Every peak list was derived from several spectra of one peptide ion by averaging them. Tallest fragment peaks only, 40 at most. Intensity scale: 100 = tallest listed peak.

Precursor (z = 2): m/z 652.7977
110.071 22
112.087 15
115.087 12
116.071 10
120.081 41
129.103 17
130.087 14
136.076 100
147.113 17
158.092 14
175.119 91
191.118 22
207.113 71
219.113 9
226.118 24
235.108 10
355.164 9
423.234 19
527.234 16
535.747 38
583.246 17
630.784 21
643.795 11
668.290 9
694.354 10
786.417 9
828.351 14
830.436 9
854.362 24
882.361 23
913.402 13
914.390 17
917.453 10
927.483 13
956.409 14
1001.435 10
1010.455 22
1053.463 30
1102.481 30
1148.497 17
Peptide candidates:
#1 AYPQEAAEFTR with a sodium ion in place of a proton (+21.982 Da) (unlocalised), 0.90
Species: Escherichia coli
Ions assigned: 112.087: imm(R-NH3); 120.081: imm(F); 136.076: imm(Y); 158.092: y1-NH3; 175.119: y1; 207.113: a2; 226.118: internal PQ; 235.108: b2; 423.234: y3; 527.234: y9-NH3++; 535.747: y9++; 643.795: p-H2O++; 694.354: y6; 828.351: y7-NH3; 854.362: a8; 882.361: b8; 956.409: y8-NH3; 1053.463: y9-NH3

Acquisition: Species sampled: Escherichia coli. Tandem mass spectra were obtained by HCD.